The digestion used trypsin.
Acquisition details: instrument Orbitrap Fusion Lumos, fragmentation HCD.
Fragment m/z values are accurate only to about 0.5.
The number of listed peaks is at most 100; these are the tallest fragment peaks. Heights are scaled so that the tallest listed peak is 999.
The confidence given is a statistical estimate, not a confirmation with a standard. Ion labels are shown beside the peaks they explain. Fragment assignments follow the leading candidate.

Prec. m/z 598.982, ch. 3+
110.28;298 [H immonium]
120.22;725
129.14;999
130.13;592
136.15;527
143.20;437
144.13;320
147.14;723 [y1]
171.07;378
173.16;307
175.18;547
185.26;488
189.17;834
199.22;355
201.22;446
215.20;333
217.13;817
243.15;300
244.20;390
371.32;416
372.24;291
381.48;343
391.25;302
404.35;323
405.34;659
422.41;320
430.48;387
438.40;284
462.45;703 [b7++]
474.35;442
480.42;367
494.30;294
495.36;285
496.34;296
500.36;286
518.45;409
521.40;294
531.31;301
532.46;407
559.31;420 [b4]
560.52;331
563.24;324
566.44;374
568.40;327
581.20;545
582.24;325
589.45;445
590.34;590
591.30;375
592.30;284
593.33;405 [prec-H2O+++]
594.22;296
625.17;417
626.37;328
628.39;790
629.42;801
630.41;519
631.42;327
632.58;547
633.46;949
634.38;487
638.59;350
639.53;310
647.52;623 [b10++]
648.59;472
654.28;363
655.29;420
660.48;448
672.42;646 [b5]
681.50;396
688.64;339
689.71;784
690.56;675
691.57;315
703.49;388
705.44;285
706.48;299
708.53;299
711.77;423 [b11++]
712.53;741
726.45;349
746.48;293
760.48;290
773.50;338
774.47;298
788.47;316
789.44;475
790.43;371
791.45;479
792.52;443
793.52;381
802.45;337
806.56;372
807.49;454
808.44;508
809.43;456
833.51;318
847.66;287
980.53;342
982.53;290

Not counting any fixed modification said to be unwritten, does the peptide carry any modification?
Yes; carbamidomethylation on the N-terminus.

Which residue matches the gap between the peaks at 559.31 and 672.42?
A residue mass of 113.08, that of leucine or isoleucine (L/I), matches the observed gap of 113.11.

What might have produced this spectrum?
#1 [Carbamidomethyl]-TRDELHNIQEELIK 90%

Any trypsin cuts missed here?
Uncut after R2; total 1.

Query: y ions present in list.
y1.

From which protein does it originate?
Uncharacterized protein (A0A913XY70), residues 92 to 105.

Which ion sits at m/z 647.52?
mz=647.52; ion=b10++; description=the first 10 residues (TRDELHNIQE), charge 2+